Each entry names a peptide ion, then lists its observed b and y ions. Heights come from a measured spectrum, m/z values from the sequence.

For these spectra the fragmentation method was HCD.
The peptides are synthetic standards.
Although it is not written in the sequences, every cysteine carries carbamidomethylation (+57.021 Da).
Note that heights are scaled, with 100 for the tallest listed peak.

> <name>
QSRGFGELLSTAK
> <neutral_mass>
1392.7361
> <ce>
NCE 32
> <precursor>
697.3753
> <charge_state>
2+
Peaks
147.113 | 73.93 = y1+
216.098 | 4.87 = b2+
218.150 | 64.55 = y2+
319.198 | 43.48 = y3+
372.199 | 9.70 = b3+
381.680 | 10.63 = b7++
406.230 | 64.36 = y4+
429.220 | 3.85 = b4+
438.222 | 30.20 = b8++
494.764 | 20.86 = b9++
519.314 | 19.51 = y5+
538.280 | 12.47 = b10++
576.289 | 3.53 = b5+
632.398 | 16.32 = y6+
762.353 | 61.91 = b7+
818.462 | 11.57 = y8+
875.437 | 100.00 = b8+
988.521 | 72.46 = b9+
1022.552 | 5.20 = y10+
1075.553 | 33.57 = b10+
1176.601 | 33.79 = b11+
1247.638 | 43.31 = b12+
$$$$

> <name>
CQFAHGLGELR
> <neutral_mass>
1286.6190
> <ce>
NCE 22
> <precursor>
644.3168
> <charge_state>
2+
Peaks
175.119 | 0.41 = y1+
288.203 | 0.63 = y2+
289.096 | 0.59 = b2+
436.165 | 0.24 = b3+
474.267 | 0.20 = y4+
500.272 | 0.23 = y9++
507.202 | 0.27 = b4+
644.373 | 100.00 = y6+
701.282 | 0.11 = b6+
781.432 | 0.58 = y7+
814.366 | 0.14 = b7+
852.469 | 0.34 = y8+
999.537 | 0.34 = y9+
1000.431 | 0.39 = b9+
$$$$

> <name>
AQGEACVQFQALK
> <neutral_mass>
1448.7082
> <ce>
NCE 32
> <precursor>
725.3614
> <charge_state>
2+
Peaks
147.113 | 20.00 = y1+
200.103 | 85.35 = b2+
257.124 | 28.78 = b3+
260.197 | 17.00 = y2+
331.234 | 22.56 = y3+
386.167 | 16.37 = b4+
457.204 | 5.23 = b5+
459.293 | 21.79 = y4+
497.263 | 3.48 = y8++
532.781 | 1.44 = y9++
606.361 | 42.50 = y5+
617.235 | 2.34 = b6+
625.814 | 1.00 = y11++
689.843 | 1.81 = y12++
716.303 | 2.34 = b7+
734.420 | 39.48 = y6+
833.488 | 40.70 = y7+
844.362 | 2.55 = b8+
991.430 | 6.70 = b9+
993.519 | 49.15 = y8+
1064.556 | 60.69 = y9+
1193.598 | 11.81 = y10+
1250.620 | 100.00 = y11+
$$$$

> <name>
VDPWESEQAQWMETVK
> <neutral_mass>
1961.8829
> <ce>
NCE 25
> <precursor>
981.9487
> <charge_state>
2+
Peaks
147.113 | 3.15 = y1+
246.181 | 0.84 = y2+
312.155 | 1.38 = b3+
347.229 | 4.40 = y3+
476.271 | 3.37 = y4+
498.235 | 1.29 = b4+
607.312 | 6.26 = y5+
627.277 | 8.61 = b5+
714.309 | 1.33 = b6+
793.391 | 8.26 = y6+
826.375 | 1.01 = y13++
843.352 | 2.73 = b7+
874.901 | 100.00 = y14++
921.450 | 6.48 = y7+
932.415 | 7.28 = y15++
971.411 | 3.50 = b8+
992.487 | 10.95 = y8+
1042.448 | 3.81 = b9+
1120.546 | 9.54 = y9+
1170.506 | 1.20 = b10+
1249.588 | 5.55 = y10+
1336.620 | 22.36 = y11+
1356.585 | 1.32 = b11+
1465.663 | 11.55 = y12+
1651.742 | 1.46 = y13+
$$$$

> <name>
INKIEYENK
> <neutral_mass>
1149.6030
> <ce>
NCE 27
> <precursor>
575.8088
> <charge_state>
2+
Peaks
147.113 | 10.39 = y1+
228.134 | 35.57 = b2+
261.156 | 35.21 = y2+
356.229 | 19.26 = b3+
390.198 | 7.14 = y3+
462.245 | 54.59 = y7++
469.313 | 25.29 = b4+
502.756 | 3.15 = b8++
519.267 | 100.00 = y8++
553.262 | 26.00 = y4+
598.356 | 11.87 = b5+
682.304 | 55.71 = y5+
761.419 | 3.65 = b6+
795.388 | 77.98 = y6+
890.462 | 8.93 = b7+
923.483 | 48.19 = y7+
1004.505 | 2.90 = b8+
1037.526 | 13.68 = y8+
$$$$

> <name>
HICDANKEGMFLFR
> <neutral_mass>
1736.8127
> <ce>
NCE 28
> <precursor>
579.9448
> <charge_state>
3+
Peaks
175.119 | 18.88 = y1+
251.150 | 49.10 = b2+
322.187 | 9.18 = y2+
420.195 | 3.22 = b7++
435.271 | 16.47 = y3+
484.716 | 30.59 = b8++
514.273 | 24.41 = y8++
526.208 | 25.17 = b4+
571.295 | 19.12 = y9++
582.340 | 32.42 = y4+
597.245 | 32.35 = b5+
606.813 | 19.49 = y10++
664.327 | 7.72 = y11++
711.288 | 31.59 = b6+
713.380 | 12.72 = y5+
744.342 | 85.64 = y12++
770.402 | 100.00 = y6+
800.884 | 36.47 = y13++
839.383 | 9.69 = b7+
899.444 | 62.30 = y7+
1027.539 | 8.22 = y8+
$$$$

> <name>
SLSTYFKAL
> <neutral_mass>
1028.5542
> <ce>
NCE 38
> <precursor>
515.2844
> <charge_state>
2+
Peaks
132.102 | 45.29 = y1+
201.123 | 100.00 = b2+
203.139 | 14.59 = y2+
331.234 | 75.29 = y3+
478.302 | 28.00 = y4+
641.366 | 12.51 = y5+
829.445 | 17.99 = y7+
$$$$

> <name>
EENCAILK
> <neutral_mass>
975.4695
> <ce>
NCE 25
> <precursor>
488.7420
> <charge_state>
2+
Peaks
147.113 | 91.26 = y1+
259.092 | 16.17 = b2+
260.197 | 100.00 = y2+
302.678 | 1.46 = y5++
359.699 | 31.84 = y6++
373.281 | 36.38 = y3+
424.221 | 2.16 = y7++
444.318 | 53.61 = y4+
604.203 | 2.41 = b5+
604.349 | 43.85 = y5+
717.287 | 3.09 = b6+
718.392 | 84.91 = y6+
830.371 | 2.27 = b7+
847.434 | 5.95 = y7+
$$$$

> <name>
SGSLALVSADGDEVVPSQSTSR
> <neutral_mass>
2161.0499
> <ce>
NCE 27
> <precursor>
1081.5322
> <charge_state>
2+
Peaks
175.119 | 3.40 = y1+
262.151 | 3.09 = y2+
363.199 | 2.30 = y3+
416.214 | 15.16 = b5+
450.231 | 5.57 = y4+
529.298 | 15.41 = b6+
628.366 | 14.49 = b7+
665.321 | 2.83 = y6+
715.398 | 4.11 = b8+
762.374 | 100.00 = y7+
861.442 | 21.92 = y8+
901.463 | 2.39 = b10+
960.511 | 7.10 = y9+
1073.511 | 2.67 = b12+
1089.553 | 6.27 = y10+
1202.554 | 4.59 = b13+
1204.580 | 3.65 = y11+
1261.602 | 18.37 = y12+
1301.622 | 6.52 = b14+
1376.629 | 16.50 = y13+
1400.690 | 6.32 = b15+
1447.666 | 13.50 = y14+
1534.698 | 44.14 = y15+
1633.766 | 17.53 = y16+
1746.850 | 5.08 = y17+
$$$$

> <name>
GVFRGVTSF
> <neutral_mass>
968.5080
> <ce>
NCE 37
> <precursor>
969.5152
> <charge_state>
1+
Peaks
157.097 | 35.42 = b2+
166.086 | 27.03 = y1+
253.118 | 29.98 = y2+
304.166 | 47.73 = b3+
354.166 | 13.04 = y3+
460.267 | 100.00 = b4+
517.288 | 24.61 = b5+
616.357 | 11.34 = b6+
666.357 | 27.86 = y6+
717.404 | 13.64 = b7+
813.425 | 11.87 = y7+
$$$$